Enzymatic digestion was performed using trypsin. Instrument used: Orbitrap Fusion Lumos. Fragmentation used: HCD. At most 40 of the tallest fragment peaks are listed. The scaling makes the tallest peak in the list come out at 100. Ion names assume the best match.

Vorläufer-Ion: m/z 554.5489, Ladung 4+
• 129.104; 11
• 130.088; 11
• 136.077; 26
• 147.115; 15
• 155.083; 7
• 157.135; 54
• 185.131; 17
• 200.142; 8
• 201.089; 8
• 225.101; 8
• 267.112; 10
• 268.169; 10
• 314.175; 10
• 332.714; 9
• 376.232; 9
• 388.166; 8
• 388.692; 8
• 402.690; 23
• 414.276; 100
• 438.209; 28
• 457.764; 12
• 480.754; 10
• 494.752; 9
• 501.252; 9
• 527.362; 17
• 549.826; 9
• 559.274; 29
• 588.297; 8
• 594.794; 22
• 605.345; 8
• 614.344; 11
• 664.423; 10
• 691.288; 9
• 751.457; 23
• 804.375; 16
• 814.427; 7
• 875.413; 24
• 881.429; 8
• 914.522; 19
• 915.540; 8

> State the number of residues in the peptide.
It has 20 residues.

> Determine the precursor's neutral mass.
2214.166 Da, i.e. (m/z − 1.00728) × 4.

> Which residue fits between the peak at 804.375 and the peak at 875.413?
Measured gap 71.038 versus residue mass 71.037: a match to alanine (A).

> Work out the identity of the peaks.
147.115 = y(1) +K, 414.276 = y(4) +PGL, 527.362 = y(5) +I, 664.423 = y(6) +H, 332.714 = y(6)(2+), 751.457 = y(7) +S, 376.232 = y(7)(2+), 914.522 = y(8) +Y, 457.764 = y(8)(2+), 549.826 = y(10)(2+) +AL, 614.344 = y(11)(2+) +E, 185.131 = b(2) +AL, 314.175 = b(3) +E, 588.297 = b(5) +HH, 804.375 = b(7) +SE, 402.690 = b(7)(2+), 875.413 = b(8) +A, 438.209 = b(8)(2+), 494.752 = b(9)(2+) +I, 559.274 = b(10)(2+) +E, 594.794 = b(11)(2+) +A, 129.104 = y(1)-H2O, 130.088 = y(1)-NH3, 605.345 = y(11)-H2O(2+), 157.135 = a(2), 155.083 = internal PG, 201.089 = internal EA, 225.101 = internal HS, 267.112 = internal EH, 268.169 = internal IPG, 388.166 = internal YSH, 501.252 = internal LYSH, 136.077 = imm Y

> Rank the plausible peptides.
ALEHHSEAIEALYSHIPGLK
How sure: near certain
Other contenders: none in contention

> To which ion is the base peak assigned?
m/z 414.276 is labelled y(4), which refers to the last 4 residues (PGLK), charge 1+.

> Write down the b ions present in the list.
b2, b3, b5, b7, b8, b9, b10 and b11.